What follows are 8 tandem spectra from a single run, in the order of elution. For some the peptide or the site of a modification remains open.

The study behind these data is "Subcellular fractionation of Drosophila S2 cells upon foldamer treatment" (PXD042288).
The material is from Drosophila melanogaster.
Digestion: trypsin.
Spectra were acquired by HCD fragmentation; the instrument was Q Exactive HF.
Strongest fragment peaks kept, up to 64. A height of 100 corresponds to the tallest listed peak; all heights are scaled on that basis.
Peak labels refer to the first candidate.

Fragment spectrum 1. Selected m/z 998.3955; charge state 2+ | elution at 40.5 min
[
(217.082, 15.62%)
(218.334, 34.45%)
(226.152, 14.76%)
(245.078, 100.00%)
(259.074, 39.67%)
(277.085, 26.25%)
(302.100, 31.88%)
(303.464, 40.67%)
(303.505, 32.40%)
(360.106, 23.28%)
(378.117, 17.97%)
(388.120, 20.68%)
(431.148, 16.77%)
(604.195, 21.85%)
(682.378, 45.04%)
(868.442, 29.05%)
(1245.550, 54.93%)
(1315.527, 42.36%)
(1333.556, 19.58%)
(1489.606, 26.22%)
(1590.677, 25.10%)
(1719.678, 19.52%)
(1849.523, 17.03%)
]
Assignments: 378.117 (y3 +DED), 1245.550 (y11), 1489.606 (y13 +DE), 1590.677 (y14 +T), 1719.678 (y15 +E), 277.085 (b2 +EM(+15.99)), 1333.556 (b11), 245.078 (y2-18), 360.106 (y3-18), 259.074 (b2-18), 388.120 (b3-18), 604.195 (b5-18), 1315.527 (b11-18), 217.082 (internal TD), 302.100 (internal GED), 682.378 (internal PKIEDV)
What it could be: {"EM(+15.99)ETDEPKIEDVGEDED": "90%"}
Modifications: oxidation on M2
Share of listed intensity explained: 74%
Bond coverage: 6 of 16
From protein: Heat shock protein 83 (Hsp83, P02828)
Organism: Drosophila melanogaster
Peptide ends: one end was not made by the enzyme

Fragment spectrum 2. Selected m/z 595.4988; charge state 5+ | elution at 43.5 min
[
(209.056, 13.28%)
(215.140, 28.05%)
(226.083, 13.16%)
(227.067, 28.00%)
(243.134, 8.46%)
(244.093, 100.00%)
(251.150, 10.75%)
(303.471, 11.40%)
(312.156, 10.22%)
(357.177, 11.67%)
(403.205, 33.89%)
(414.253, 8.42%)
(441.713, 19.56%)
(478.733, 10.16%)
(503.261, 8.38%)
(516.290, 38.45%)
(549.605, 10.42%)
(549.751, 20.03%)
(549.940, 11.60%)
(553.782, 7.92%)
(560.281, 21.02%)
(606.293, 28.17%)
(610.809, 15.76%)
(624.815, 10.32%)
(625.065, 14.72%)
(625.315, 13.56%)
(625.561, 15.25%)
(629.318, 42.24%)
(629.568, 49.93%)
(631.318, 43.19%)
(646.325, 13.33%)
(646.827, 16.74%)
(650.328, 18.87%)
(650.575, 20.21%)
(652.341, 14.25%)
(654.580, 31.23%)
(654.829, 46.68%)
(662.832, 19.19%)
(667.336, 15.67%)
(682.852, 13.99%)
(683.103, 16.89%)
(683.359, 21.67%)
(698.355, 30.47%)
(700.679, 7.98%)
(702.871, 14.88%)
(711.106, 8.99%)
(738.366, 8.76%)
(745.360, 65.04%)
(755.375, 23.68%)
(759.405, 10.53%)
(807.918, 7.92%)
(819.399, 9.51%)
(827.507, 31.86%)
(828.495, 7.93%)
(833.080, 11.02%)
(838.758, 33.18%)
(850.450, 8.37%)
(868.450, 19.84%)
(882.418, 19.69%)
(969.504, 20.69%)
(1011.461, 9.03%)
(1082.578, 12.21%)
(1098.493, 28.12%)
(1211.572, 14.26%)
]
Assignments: 403.205 (y4), 516.290 (y5 +L), 631.318 (y6 +D), 745.360 (y7 +N), 882.418 (y8 +H), 441.713 (y8(2+)), 1011.461 (y9 +E), 1098.493 (y10 +S), 549.751 (y10(2+)), 1211.572 (y11 +I), 606.293 (y11(2+)), 662.832 (y12(2+) +I), 698.355 (y13(2+) +A), 755.375 (y14(2+) +N), 549.605 (y15(3+) +H), 838.758 (y23(3+)), 244.093 (b2 +DQ), 357.177 (b3 +L), 549.940 (b15(3+)), 819.399 (b22(3+)), 226.083 (b2-18), 227.067 (b2-17), 654.829 (b12-17(2+)), 215.140 (internal LT), 243.134 (internal IE)
What it could be: {"DQLTPVRIEGTDHNAIISEHNDLGNGR via the M+2 peak": "98%"}
Modifications: none
Share of listed intensity explained: 53%
Bond coverage: 15 of 26
From protein: F-actin-capping protein subunit alpha (cpa, Q9W2N0)
Organism: Drosophila melanogaster

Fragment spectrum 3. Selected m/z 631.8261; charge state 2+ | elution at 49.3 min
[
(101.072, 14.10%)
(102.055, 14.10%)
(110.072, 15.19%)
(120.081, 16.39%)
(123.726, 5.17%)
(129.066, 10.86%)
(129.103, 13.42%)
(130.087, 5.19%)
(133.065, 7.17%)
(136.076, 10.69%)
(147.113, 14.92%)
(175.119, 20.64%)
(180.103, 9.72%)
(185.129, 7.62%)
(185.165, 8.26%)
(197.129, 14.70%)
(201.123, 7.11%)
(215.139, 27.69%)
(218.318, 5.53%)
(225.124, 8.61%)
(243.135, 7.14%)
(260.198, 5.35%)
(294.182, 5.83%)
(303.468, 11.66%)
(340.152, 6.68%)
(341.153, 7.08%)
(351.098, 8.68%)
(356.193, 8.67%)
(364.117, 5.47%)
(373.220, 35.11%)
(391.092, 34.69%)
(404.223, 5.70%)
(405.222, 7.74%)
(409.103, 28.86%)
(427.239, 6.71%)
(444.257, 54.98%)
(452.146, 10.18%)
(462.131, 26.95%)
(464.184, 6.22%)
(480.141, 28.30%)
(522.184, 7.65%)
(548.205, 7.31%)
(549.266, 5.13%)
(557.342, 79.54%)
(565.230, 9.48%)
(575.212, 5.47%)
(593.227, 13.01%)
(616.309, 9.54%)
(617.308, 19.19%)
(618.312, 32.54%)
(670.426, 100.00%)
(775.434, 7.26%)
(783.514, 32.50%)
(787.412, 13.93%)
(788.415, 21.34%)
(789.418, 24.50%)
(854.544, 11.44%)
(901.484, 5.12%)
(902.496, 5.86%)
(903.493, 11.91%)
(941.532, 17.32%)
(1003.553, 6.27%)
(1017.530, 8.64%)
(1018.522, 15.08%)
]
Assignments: 175.119 (y1 +R), 373.220 (y3 +PT), 444.257 (y4 +A), 557.342 (y5 +L), 670.426 (y6 +I), 783.514 (y7 +L), 854.544 (y8 +A), 409.103 (b3 +EC[+47.9847]Q), 480.141 (b4 +A), 593.227 (b5 +L), 356.193 (y3-17), 391.092 (b3-18), 462.131 (b4-18), 575.212 (b5-18), 102.055 (a1), 452.146 (a4), 565.230 (a5), 185.129 (internal AL), 351.098 (internal C[+47.9847]QA), 464.184 (internal C[+47.9847]QAL), 101.072 (immonium Q)
What it could be: {"EC[+47.9847]QALILAPTR": "40%", "other": "60%"}

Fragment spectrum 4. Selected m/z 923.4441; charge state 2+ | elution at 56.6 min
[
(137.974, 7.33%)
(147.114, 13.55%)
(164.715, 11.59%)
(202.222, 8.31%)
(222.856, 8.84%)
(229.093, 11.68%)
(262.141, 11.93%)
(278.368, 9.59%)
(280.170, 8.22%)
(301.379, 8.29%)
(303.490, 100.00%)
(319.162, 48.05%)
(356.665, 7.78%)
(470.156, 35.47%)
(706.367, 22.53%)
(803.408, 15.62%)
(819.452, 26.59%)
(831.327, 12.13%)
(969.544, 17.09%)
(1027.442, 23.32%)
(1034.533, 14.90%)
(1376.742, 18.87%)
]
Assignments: 147.114 (y1 +K), 262.141 (y2 +D), 319.162 (y3 +G), 470.156 (y4 +C[+47.9847]), 831.327 (y7 +DFV), 1027.442 (y9 +PV), 229.093 (b2 +NN), 706.367 (b6), 819.452 (b7 +L), 1376.742 (b12)
What it could be: {"NNVQLHLPVDFVC[+47.9847]GDK": "40%", "other": "60%"}

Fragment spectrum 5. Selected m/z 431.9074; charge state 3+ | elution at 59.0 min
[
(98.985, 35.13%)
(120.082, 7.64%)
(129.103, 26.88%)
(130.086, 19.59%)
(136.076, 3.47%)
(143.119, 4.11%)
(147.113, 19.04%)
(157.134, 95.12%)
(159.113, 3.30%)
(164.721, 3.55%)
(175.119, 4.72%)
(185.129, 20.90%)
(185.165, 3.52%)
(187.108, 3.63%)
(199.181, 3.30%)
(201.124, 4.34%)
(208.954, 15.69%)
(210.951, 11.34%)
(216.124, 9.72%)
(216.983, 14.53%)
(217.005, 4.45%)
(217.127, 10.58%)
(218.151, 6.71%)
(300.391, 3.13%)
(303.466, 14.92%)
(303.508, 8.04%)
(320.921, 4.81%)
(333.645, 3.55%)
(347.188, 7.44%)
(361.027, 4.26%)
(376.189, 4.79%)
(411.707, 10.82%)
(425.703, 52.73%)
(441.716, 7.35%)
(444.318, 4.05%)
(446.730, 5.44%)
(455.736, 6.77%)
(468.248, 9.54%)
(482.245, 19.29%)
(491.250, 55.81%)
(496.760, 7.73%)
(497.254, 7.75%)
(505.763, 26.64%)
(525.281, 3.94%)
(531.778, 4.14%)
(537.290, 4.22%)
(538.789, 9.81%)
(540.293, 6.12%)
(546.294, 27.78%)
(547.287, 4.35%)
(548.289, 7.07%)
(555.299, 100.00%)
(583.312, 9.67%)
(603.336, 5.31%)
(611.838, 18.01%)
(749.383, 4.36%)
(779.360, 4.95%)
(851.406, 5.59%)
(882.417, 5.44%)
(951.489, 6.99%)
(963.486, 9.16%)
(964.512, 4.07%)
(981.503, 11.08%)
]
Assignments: 147.113 (y1 +K), 218.151 (y2 +A), 444.318 (y4 +IL), 505.763 (y10(2+)), 555.299 (y11(2+) +V), 611.838 (y12(2+) +I), 185.129 (b2 +AI), 963.486 (b10), 129.103 (y1-18), 130.086 (y1-17), 201.124 (y2-17), 468.248 (y9-18(2+)), 496.760 (y10-18(2+)), 497.254 (y10-17(2+)), 546.294 (y11-18(2+)), 603.336 (y12-17(2+)), 157.134 (a2)
What it could be: {"AIVGASLAEILAK + a calcium ion in place of two protons (+37.947 Da) (site open)": "90%"}
From protein: Large ribosomal subunit protein eL24 (RpL24, Q9VJY6)
Organism: Drosophila melanogaster

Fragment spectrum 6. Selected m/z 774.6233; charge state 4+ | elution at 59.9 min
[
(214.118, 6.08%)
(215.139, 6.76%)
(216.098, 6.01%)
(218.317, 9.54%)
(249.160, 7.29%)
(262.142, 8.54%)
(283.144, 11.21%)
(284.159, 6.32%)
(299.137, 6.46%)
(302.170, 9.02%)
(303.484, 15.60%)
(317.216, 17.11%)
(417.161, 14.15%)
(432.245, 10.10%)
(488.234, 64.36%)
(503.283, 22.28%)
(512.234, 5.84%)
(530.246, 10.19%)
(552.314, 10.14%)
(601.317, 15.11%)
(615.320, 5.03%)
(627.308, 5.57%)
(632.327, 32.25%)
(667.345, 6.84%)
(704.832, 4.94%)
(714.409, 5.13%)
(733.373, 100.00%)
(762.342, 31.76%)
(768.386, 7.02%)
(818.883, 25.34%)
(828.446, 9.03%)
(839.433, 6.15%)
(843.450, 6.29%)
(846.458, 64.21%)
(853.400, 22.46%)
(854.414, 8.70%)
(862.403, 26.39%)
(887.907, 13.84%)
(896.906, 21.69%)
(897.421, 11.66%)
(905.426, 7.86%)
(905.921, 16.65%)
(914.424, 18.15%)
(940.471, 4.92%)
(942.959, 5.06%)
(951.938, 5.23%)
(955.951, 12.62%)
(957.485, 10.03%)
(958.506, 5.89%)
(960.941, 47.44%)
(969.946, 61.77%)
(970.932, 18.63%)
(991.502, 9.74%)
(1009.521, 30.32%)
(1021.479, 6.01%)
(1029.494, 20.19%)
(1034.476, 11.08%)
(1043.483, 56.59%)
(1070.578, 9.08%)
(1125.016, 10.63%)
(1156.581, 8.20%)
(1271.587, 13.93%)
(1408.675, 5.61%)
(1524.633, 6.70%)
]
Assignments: 317.216 (y3 +IGK), 432.245 (y4 +D), 503.283 (y5 +A), 632.327 (y6 +E), 733.373 (y7 +T), 846.458 (y8 +L), 1009.521 (y9 +Y), 1156.581 (y10 +F), 302.170 (b3 +SIT), 552.314 (b5 +LH), 667.345 (b6 +D), 768.386 (b7 +T), 839.433 (b8 +A), 940.471 (b9 +T), 1271.587 (b12 +C[+58.0055]GL), 1408.675 (b13 +H), 704.832 (b13(2+)), 762.342 (b14(2+) +D), 818.883 (b15(2+) +L), 862.403 (b16(2+) +S), 905.921 (b17(2+) +S), 969.946 (b18(2+) +Q), 1043.483 (b19(2+) +F), 1125.016 (b20(2+) +Y), 828.446 (y8-18), 991.502 (y9-18), 284.159 (b3-18), 853.400 (b16-18(2+)), 896.906 (b17-18(2+)), 960.941 (b18-18(2+)), 1034.476 (b19-18(2+)), 215.139 (internal IT), 216.098 (internal SQ), 417.161 (internal TEAD)
What it could be: {"SITLHDTATC[+58.0055]GLHDLSSQFYLTEADIGK via the M+1 peak": "90%"}
From protein: E1 ubiquitin-activating enzyme (Uba1, Q8T0L3)
Organism: Drosophila melanogaster

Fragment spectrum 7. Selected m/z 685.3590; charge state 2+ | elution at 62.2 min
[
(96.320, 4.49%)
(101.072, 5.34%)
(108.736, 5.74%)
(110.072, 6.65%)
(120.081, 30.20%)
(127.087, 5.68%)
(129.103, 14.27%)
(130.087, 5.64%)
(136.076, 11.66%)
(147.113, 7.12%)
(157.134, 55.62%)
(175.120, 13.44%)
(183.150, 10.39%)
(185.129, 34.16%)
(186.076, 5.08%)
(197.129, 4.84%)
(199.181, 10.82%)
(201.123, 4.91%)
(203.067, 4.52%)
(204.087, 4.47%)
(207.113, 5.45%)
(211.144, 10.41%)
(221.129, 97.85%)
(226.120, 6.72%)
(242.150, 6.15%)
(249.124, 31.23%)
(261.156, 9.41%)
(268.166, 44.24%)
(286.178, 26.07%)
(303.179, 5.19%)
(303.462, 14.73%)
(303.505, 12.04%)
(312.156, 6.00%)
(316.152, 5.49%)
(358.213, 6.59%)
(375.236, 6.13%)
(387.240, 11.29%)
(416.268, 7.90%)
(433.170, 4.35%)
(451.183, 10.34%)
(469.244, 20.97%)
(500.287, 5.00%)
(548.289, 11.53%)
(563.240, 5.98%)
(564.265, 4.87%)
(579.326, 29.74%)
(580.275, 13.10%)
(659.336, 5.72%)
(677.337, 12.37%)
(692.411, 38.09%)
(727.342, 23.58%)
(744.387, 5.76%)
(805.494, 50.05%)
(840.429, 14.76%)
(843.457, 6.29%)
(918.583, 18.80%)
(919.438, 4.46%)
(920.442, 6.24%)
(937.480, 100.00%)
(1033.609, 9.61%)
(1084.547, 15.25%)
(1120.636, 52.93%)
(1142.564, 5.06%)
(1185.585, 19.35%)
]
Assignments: 147.113 (y1 +K), 261.156 (y2 +N), 580.275 (y4 +W(+3.99)E), 727.342 (y5 +F), 840.429 (y6 +L), 937.480 (y7 +P), 469.244 (y7(2+)), 1084.547 (y8 +F), 1185.585 (y9 +T), 185.129 (b2 +AI), 286.178 (b3 +T), 129.103 (y1-18), 130.087 (y1-17), 563.240 (y4-17), 268.166 (b3-18), 157.134 (a2), 183.150 (internal PL-28), 211.144 (internal PL), 221.129 (internal TF-28), 249.124 (internal TF), 358.213 (internal FPL), 548.289 (internal PLFW(+3.99)), 120.081 (immonium F)
What it could be: {"AITFPLFW(+3.99)ENK": "90%"}
Modifications: oxidation to kynurenine on W8
Share of listed intensity explained: 58%
Bond coverage: 8 of 10
From protein: FI01423p (GstE3, A1ZB68)
Organism: Drosophila melanogaster

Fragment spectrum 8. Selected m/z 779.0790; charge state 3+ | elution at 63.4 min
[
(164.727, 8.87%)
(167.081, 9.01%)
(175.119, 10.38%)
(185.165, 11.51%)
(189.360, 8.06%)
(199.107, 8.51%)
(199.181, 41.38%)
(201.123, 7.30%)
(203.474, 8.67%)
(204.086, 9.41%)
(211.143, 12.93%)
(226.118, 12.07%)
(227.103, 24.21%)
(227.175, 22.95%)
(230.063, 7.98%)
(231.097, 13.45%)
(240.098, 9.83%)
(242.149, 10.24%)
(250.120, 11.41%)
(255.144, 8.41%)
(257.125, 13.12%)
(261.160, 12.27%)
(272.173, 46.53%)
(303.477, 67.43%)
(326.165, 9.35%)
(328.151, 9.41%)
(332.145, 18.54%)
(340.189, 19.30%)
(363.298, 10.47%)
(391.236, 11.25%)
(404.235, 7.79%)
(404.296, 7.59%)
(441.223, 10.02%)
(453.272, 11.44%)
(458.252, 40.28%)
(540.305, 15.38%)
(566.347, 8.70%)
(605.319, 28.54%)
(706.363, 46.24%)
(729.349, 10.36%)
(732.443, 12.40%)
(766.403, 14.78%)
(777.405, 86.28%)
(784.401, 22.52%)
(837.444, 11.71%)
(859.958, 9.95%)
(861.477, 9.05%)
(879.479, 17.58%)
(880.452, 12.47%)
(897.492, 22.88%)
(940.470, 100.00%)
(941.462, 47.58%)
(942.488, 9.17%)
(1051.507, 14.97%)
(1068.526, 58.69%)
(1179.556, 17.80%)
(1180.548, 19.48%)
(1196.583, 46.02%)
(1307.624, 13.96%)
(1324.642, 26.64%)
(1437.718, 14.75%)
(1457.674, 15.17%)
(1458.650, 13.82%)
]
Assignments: 175.119 (y1 +R), 272.173 (y2 +P), 458.252 (y3 +W), 605.319 (y4 +F), 706.363 (y5 +T), 777.405 (y6 +A), 940.470 (y7 +Y), 1068.526 (y8 +Q), 1196.583 (y9 +Q), 1324.642 (y10 +Q), 1437.718 (y11 +L), 227.175 (b2 +LL), 784.401 (b7), 897.492 (b8 +I), 255.144 (y2-17), 441.223 (y3-17), 1051.507 (y8-17), 1179.556 (y9-17), 1307.624 (y10-17), 880.452 (y14-17(2+)), 540.305 (b5-18), 766.403 (b7-18), 879.479 (b8-18), 199.181 (a2), 199.107 (internal TP), 227.103 (internal PE), 231.097 (internal TE), 242.149 (internal LQ), 257.125 (internal QQ), 328.151 (internal ETP), 332.145 (internal TET), 340.189 (internal PEI), 453.272 (internal PEIL)
What it could be: {"LLTETPEILQQQYATFWPR via the M+1 peak": "99%"}
Modifications: none
Share of listed intensity explained: 68%
Bond coverage: 13 of 18
From protein: Exportin-2 (Cse1, Q9XZU1)
Organism: Drosophila melanogaster